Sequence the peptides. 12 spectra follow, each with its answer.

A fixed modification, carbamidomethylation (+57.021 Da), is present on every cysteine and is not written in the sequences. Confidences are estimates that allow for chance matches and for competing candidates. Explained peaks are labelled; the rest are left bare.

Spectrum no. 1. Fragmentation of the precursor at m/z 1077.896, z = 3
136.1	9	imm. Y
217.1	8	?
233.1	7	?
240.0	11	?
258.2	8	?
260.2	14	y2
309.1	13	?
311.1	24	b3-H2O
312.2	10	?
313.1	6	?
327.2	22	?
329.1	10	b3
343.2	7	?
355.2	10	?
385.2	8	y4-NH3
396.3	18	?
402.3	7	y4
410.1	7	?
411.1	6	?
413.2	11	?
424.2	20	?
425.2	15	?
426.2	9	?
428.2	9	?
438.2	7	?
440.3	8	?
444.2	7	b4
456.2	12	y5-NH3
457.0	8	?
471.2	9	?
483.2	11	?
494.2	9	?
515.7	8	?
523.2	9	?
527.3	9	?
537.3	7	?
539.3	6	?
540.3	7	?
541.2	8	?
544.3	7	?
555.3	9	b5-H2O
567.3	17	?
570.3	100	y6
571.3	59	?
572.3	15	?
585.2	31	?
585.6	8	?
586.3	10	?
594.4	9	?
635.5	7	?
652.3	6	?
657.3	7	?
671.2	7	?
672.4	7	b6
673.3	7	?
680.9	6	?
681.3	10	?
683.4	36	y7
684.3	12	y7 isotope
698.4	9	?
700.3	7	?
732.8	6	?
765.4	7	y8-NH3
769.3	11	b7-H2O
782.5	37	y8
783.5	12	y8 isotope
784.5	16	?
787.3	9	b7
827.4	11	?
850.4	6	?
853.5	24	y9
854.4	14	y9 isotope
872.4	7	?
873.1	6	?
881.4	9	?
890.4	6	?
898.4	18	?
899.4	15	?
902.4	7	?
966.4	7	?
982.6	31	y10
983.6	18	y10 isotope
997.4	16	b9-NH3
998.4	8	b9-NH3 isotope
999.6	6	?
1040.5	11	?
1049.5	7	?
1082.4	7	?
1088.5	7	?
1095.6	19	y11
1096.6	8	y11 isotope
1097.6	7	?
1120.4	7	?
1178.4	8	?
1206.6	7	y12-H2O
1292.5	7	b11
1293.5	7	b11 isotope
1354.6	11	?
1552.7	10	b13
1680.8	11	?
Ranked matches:
* SKLDEVDNIYDFIPTQEELEAVIPAAALK | 99%
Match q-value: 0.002; Measured neutral mass: 3230.666 Da

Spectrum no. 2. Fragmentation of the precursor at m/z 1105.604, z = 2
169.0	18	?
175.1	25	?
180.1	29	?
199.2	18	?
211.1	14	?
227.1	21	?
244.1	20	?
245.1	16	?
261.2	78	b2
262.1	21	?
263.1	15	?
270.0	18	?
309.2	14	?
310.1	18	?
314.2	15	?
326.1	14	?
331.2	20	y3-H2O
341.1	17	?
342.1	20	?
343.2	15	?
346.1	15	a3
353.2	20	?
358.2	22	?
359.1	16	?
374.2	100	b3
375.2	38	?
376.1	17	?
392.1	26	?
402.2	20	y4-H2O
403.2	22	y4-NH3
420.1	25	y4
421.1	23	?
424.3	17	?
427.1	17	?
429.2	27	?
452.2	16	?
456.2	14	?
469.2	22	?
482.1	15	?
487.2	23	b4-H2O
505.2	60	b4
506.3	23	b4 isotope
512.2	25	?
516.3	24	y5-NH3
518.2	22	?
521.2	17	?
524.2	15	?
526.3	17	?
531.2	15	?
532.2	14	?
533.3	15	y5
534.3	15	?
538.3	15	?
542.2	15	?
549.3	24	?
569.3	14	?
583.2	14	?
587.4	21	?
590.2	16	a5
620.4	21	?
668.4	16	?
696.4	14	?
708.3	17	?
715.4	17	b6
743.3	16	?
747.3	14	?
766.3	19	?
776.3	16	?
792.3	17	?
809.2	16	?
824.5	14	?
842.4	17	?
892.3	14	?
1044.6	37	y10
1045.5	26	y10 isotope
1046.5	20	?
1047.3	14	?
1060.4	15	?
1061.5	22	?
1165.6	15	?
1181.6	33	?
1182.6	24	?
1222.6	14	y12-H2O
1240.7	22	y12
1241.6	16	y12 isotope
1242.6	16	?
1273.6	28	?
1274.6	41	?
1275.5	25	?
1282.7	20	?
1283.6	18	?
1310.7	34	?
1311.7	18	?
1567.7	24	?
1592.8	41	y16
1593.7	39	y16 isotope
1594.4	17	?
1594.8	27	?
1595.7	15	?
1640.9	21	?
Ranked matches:
* LM[Oxidation]LMIPGPTPVPETALLAMAK | 90%
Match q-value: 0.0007; Measured neutral mass: 2209.193 Da

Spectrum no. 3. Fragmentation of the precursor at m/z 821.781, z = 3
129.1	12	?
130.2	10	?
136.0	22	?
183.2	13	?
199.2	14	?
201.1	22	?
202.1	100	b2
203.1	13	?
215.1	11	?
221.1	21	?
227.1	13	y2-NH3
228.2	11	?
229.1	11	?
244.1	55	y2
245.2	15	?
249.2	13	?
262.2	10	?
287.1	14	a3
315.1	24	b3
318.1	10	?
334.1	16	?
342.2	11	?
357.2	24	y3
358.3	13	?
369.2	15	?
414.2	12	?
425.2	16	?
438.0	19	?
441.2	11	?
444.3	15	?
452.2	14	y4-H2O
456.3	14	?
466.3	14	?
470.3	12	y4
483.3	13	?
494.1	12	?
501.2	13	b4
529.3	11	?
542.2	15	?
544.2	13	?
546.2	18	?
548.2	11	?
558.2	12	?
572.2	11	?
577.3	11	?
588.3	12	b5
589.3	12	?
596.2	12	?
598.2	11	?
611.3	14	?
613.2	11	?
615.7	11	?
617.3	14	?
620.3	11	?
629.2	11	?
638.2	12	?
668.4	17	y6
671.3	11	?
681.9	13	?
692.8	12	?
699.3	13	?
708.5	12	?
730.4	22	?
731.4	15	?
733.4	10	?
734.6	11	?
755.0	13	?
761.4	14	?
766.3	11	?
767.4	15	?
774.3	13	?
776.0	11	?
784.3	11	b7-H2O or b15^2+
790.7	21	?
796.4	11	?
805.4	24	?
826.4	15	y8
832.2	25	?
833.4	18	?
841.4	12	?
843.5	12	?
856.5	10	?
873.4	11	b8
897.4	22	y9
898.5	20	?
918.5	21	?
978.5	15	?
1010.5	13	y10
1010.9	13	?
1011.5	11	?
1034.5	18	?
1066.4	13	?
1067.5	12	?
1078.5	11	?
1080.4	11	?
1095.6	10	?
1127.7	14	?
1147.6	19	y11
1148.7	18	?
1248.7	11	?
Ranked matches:
* SNIWSLTASGAEVHLAGTPTLLPK | 99%
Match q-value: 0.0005; Measured neutral mass: 2462.321 Da

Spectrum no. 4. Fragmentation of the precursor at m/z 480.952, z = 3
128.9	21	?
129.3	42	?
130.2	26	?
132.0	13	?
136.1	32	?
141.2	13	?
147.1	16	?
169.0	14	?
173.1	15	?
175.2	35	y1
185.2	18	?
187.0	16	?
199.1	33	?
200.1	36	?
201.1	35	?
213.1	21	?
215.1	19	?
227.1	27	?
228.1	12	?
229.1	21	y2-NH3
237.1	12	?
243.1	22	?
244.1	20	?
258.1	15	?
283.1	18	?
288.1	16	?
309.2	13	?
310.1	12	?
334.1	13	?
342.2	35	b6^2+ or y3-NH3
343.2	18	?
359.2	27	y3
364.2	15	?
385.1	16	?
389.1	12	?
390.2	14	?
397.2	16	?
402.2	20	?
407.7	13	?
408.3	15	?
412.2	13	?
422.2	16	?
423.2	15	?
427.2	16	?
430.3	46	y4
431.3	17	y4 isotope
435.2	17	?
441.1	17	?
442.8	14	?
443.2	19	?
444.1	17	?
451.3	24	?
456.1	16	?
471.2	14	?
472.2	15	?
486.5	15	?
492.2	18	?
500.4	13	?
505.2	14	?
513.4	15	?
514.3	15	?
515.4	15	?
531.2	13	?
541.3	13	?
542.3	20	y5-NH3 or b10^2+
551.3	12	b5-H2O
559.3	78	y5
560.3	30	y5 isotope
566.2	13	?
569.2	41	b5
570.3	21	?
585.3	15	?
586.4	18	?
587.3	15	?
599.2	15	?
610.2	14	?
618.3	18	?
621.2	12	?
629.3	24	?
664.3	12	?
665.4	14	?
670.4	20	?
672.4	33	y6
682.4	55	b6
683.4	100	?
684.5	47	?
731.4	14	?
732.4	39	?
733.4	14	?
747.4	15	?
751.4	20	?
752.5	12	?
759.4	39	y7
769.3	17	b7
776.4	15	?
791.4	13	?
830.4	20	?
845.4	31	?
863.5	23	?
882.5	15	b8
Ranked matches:
* KLTPEISLEAIAR | 99%
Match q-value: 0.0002; Measured neutral mass: 1439.834 Da

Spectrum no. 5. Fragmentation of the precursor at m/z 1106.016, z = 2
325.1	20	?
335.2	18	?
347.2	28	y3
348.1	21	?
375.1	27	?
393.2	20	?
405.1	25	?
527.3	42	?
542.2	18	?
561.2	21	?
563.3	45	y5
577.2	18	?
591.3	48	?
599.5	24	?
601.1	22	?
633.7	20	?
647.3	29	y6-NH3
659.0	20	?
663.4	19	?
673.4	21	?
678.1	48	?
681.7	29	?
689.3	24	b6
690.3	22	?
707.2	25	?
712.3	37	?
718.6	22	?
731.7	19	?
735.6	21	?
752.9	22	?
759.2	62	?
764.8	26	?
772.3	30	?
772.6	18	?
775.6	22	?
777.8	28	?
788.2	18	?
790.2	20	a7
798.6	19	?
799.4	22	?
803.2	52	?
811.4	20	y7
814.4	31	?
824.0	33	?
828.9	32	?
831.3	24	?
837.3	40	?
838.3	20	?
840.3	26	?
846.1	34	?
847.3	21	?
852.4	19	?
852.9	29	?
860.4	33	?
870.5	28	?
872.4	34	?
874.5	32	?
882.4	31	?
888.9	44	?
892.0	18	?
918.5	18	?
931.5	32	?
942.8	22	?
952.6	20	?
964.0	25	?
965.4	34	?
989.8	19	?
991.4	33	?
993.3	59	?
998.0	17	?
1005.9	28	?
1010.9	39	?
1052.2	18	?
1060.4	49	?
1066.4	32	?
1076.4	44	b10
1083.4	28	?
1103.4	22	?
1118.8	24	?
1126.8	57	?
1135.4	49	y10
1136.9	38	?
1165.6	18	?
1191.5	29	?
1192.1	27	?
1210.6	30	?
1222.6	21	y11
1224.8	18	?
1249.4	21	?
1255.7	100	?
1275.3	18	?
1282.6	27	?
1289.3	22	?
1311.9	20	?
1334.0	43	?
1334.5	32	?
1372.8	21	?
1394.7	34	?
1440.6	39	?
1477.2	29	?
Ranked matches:
* KVEGCDEGNSPLNFTSETVK | 90%
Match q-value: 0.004; Measured neutral mass: 2210.017 Da

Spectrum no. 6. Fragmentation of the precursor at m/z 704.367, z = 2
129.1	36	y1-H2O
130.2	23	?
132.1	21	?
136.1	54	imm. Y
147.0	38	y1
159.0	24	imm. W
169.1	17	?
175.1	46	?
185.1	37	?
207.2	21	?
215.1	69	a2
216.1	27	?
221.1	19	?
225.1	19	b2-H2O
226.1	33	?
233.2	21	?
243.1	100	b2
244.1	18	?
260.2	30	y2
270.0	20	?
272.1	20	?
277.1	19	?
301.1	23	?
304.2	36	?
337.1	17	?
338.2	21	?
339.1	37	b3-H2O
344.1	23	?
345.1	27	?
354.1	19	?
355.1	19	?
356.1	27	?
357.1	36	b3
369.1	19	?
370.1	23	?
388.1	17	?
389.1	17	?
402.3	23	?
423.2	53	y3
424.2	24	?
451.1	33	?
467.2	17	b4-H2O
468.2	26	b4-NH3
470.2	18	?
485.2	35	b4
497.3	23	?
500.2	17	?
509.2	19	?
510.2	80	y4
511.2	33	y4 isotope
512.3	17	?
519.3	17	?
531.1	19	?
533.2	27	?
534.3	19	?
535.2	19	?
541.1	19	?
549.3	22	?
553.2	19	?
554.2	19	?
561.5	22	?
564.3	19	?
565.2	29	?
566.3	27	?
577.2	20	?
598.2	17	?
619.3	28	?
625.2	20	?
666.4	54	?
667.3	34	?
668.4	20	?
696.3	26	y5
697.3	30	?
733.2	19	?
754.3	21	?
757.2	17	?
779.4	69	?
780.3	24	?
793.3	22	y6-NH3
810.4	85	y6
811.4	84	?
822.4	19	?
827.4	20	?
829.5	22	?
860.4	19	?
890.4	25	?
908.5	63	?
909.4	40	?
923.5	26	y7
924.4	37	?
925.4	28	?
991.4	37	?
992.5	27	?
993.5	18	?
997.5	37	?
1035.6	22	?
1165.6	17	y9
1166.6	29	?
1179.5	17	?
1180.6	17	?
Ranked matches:
* IENQINWSYLK | 99%
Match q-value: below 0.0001; Measured neutral mass: 1406.719 Da

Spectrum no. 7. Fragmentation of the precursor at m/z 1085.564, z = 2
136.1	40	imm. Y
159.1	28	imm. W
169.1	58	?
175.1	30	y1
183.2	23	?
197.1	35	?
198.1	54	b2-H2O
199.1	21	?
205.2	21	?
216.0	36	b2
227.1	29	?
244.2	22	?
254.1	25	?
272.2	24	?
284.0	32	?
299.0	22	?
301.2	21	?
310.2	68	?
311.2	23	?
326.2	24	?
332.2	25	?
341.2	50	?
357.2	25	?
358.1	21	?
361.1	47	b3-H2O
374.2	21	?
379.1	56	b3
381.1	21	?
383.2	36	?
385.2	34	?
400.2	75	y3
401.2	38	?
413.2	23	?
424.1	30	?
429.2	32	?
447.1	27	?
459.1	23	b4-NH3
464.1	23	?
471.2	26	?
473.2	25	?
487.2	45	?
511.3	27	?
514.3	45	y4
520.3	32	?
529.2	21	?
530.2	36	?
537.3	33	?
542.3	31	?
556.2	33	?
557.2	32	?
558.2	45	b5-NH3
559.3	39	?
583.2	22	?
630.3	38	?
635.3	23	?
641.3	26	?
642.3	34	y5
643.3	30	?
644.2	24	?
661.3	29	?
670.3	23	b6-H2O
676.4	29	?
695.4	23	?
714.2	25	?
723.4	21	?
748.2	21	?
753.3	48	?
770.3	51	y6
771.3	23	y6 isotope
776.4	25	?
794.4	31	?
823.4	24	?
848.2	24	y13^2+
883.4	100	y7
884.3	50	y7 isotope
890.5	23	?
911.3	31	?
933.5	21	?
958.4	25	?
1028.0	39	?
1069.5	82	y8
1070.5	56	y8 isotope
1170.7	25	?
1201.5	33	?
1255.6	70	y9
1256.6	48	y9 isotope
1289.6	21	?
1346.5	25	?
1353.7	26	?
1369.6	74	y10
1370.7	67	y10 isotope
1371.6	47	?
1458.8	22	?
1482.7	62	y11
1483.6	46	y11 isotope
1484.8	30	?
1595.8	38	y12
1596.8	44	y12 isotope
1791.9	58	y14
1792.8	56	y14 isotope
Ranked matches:
* QSYPVLLNWWLQQNPQR | 99%
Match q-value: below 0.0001; Measured neutral mass: 2169.113 Da

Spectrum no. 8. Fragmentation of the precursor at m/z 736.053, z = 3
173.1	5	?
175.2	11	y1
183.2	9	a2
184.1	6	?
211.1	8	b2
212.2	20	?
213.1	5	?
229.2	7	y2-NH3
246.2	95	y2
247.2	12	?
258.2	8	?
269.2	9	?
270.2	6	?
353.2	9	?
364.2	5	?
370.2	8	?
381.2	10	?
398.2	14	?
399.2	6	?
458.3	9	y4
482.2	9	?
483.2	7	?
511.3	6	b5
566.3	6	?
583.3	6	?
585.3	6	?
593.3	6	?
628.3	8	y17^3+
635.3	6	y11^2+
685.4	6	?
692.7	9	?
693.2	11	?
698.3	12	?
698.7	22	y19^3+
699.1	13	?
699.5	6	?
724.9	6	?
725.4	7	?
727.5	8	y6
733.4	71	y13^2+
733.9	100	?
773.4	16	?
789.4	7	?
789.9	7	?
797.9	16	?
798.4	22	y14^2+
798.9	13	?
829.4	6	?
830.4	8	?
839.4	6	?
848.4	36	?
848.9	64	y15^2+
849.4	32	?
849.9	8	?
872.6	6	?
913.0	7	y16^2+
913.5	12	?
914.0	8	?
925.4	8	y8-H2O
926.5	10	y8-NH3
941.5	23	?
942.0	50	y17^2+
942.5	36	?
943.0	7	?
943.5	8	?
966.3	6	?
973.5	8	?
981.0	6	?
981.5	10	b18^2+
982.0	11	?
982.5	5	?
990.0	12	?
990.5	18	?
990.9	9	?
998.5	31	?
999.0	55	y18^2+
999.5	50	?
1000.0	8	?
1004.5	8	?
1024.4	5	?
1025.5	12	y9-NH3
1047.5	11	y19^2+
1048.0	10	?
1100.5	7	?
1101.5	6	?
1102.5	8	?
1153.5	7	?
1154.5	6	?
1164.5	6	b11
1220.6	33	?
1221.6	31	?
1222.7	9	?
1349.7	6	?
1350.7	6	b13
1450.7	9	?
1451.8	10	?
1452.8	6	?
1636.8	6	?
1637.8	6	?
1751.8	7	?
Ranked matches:
* LPNGETEPVVQVSELRPDAR | 99%
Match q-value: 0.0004; Measured neutral mass: 2205.137 Da

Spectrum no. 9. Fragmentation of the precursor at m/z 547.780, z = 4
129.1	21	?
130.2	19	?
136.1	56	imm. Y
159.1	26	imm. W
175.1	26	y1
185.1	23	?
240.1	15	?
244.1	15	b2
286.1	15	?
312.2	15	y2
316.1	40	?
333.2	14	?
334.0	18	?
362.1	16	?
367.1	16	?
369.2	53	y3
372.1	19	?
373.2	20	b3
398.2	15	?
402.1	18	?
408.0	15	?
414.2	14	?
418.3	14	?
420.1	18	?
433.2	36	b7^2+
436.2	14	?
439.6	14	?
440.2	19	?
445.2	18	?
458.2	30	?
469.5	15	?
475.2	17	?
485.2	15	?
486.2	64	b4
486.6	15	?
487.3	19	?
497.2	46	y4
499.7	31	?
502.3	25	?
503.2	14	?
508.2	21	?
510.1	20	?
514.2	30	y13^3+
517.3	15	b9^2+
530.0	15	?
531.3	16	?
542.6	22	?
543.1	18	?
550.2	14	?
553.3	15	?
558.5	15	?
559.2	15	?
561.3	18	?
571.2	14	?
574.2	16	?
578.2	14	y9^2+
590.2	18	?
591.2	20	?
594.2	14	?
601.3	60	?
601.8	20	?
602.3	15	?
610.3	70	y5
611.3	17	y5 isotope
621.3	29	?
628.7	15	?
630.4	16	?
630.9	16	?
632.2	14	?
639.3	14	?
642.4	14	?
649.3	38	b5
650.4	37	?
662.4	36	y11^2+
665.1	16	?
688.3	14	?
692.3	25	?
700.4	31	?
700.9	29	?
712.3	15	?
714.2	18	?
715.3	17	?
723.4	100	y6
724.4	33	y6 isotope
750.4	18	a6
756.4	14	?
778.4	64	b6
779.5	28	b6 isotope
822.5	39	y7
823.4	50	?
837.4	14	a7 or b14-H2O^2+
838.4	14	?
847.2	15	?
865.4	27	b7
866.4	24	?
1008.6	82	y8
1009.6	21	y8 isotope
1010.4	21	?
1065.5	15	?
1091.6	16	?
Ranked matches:
* SREIYESPAM[Oxidation]WVLIQGHR | 99%
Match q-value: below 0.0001; Measured neutral mass: 2187.091 Da

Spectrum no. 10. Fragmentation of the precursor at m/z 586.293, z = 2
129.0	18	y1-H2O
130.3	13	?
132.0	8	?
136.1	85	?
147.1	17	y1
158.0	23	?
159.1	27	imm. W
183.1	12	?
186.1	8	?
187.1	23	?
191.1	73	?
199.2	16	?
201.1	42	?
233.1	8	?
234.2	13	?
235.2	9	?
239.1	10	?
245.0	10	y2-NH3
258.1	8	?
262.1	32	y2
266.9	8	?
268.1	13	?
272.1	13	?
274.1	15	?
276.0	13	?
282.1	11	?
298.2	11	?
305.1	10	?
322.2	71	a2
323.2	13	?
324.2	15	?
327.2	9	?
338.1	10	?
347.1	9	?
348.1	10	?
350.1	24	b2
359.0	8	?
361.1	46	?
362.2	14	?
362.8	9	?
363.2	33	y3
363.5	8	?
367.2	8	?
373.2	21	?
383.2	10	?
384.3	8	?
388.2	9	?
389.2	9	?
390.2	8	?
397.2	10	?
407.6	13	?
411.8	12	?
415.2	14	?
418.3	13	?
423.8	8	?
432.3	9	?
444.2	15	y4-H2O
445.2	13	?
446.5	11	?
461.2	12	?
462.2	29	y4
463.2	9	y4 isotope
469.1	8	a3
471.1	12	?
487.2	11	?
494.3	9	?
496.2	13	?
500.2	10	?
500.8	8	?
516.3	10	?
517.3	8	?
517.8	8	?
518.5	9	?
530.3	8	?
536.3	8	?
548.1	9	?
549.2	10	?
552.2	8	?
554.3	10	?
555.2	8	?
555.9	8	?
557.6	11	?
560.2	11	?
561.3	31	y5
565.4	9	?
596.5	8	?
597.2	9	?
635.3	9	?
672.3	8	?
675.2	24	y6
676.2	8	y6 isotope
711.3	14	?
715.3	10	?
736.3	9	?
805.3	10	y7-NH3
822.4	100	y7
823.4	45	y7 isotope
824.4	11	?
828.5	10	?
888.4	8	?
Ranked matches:
* YWFNVVTDK | 99%
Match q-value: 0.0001; Measured neutral mass: 1170.571 Da

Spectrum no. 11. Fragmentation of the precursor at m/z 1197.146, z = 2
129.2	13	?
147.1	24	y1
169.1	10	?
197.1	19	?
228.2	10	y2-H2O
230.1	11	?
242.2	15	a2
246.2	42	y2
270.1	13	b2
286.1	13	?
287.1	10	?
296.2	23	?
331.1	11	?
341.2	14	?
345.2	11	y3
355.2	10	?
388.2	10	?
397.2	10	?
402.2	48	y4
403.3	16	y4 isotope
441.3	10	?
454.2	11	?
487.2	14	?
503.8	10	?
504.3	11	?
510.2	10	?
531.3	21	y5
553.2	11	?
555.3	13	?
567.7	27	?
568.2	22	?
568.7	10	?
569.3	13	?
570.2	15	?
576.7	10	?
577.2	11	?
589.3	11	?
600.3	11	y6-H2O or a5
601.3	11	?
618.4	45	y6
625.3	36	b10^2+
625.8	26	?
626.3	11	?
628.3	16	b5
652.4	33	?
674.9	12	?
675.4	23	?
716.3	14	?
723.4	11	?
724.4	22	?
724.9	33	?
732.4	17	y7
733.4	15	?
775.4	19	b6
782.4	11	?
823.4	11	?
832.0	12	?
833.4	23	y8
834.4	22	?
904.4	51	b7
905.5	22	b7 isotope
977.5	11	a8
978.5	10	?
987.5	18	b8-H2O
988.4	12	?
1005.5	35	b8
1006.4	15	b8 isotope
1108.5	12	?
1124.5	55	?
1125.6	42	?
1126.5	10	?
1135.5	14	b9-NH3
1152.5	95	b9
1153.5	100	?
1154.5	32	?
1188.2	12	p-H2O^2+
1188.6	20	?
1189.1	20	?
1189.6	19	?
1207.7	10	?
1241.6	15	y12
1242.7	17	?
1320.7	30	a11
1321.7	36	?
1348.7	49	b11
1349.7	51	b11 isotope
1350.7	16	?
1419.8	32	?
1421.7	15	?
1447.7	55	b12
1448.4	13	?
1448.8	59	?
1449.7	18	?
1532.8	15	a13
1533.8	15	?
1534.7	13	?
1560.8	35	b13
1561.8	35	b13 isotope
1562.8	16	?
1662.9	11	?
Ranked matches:
* RLPNFFETFPVVLTNSEGVVK | 99%
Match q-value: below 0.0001; Measured neutral mass: 2392.277 Da

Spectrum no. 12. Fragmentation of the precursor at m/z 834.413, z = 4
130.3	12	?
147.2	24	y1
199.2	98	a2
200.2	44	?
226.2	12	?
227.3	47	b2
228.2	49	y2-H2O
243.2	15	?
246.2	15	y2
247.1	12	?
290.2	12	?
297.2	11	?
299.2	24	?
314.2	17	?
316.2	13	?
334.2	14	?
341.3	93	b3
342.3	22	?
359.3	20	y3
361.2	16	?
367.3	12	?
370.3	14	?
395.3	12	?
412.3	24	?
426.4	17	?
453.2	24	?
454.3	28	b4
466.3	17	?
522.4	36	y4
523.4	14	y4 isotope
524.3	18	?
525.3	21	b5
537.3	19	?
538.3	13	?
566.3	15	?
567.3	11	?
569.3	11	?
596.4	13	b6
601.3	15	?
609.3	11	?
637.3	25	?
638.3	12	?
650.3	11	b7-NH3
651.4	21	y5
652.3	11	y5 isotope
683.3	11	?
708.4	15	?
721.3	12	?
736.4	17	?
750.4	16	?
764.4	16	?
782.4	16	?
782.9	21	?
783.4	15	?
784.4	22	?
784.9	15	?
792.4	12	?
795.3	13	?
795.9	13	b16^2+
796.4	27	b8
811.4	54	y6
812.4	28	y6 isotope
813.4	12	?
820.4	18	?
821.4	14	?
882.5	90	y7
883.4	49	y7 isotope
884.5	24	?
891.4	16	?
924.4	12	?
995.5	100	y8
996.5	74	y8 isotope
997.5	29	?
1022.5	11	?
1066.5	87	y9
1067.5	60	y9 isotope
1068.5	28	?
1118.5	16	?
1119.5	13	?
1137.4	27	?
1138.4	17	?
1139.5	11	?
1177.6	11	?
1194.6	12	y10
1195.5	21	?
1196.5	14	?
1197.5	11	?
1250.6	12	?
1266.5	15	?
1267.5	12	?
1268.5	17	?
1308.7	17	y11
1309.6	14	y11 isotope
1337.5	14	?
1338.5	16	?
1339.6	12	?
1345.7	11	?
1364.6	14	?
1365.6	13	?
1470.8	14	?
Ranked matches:
* LINLAAAEGHPSAVMDMSFANQALACEYLVK | 99%
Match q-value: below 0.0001; Measured neutral mass: 3333.623 Da

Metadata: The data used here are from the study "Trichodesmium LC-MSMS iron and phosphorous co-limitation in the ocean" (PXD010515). Species: Trichodesmium erythraeum IMS101. Trichodesmium erythraeum IMS101 was grown under replete, iron-limited, phosphorus-limited and Fe/P co-limited conditions. Cell lines had been selected under 380 or 750 ppm CO2 for about 7 years. The study compares label-free proteomes across nutrient and CO2 treatments with three biological replicates each. Conditions of this sample: strain: IMS101. The enzyme used for digestion was trypsin. Instrument: Orbitrap Fusion. Fragment tolerance: 0.5 m/z.